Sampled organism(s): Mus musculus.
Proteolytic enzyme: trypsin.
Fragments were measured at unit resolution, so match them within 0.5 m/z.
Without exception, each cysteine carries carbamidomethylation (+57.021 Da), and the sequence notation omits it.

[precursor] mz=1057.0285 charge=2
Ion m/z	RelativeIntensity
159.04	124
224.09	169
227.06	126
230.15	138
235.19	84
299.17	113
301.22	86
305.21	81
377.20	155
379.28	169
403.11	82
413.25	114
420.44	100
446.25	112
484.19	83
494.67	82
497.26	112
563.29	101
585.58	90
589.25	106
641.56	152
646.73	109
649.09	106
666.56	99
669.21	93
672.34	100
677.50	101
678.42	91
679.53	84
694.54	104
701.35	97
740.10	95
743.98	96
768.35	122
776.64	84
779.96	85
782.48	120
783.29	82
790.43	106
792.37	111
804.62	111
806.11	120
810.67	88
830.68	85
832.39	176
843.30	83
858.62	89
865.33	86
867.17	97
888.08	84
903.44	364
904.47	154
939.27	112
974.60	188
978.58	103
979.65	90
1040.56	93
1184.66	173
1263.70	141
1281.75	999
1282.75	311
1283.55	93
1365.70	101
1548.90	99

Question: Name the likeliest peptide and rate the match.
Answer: TGAM(ox)STGPLPPLAPEGESVASK
Confidence: very strong, 99%

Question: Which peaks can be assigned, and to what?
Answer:
  1281.75 y13
  903.44 y9
  1282.75 y13+i
  974.60 y10
  832.39 b9
  1184.66 y12
  377.20 b4
  904.47 y9+i
  641.56 y13^2
  1263.70 y13-H2O
  230.15 b3
  159.04 b2
  446.25 b5-H2O
  677.50 y7
  1548.90 y16
  701.35 b8-H2O
  305.21 y3

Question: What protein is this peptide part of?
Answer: Latent-transforming growth factor beta-binding protein 3 (Ltbp3, Q61810), residues 158 to 179; the same sequence is also encoded elsewhere (other genes: 1).

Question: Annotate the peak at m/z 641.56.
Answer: Ion y13^2 is the peak at m/z 641.56: the last 13 residues (PPLAPEGESVASK), charge 2+.

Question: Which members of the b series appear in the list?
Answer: b2, b3, b4 and b9.

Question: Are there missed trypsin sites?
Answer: None.